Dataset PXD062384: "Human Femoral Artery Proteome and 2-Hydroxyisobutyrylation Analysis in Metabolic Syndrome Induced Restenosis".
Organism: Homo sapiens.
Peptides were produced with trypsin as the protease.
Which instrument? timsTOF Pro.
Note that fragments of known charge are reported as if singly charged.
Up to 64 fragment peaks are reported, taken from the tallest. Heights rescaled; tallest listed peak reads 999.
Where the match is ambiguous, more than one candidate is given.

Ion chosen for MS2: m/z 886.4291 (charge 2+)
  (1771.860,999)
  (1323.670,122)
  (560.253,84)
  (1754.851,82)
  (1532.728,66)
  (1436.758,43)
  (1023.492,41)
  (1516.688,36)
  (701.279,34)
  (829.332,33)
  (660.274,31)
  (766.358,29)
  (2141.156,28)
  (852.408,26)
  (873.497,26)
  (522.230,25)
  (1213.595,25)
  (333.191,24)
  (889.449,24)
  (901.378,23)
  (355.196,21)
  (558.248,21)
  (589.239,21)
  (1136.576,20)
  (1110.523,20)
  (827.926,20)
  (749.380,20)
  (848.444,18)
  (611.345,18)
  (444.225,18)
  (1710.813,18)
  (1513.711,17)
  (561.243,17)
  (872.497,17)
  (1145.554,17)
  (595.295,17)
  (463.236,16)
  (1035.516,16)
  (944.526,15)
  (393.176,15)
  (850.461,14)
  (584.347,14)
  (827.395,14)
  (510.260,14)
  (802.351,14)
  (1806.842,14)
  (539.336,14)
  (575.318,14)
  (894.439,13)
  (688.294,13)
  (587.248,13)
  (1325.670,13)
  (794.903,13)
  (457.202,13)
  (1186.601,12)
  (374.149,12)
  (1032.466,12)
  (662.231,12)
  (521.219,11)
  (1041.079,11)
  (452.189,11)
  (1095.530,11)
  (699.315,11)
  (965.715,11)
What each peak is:
parent: 1771.860
y12: 1323.670
y13: 1436.758
b5: 701.279
b7: 829.332
y2: 333.191
b10: 1110.523
y3-H2O: 444.225
y7: 872.497
y4: 575.318
y11: 1186.601
Sequence: C(cys)LIHDGAAPISLEWK
Confidence in the match: about even
Neutral mass: 1770.844 Da